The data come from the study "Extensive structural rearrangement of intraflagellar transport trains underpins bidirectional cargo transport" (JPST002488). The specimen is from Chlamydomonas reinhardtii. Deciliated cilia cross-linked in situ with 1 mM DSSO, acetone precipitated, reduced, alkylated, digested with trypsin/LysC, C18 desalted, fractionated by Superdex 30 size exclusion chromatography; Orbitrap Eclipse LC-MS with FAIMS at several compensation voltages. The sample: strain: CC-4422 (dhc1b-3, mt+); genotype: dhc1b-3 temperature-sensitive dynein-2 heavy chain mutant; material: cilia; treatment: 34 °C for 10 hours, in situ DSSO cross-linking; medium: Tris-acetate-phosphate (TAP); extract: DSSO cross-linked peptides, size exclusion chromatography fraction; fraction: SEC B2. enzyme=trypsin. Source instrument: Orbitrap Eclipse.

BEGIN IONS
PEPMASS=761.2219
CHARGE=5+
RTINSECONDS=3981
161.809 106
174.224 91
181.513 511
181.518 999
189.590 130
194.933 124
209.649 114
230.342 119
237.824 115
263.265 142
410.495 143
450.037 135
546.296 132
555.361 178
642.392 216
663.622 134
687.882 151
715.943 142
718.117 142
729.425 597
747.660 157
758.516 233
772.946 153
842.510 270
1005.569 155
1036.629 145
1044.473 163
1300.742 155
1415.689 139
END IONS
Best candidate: MLTSLYAKPPSLAVQVASVTNSPLISQYISSPIVAR (0.60)
Matched peaks:
546.296	b5+
555.361	y5+
642.392	y6+
729.425	y7+
842.510	y8+
1005.569	y9+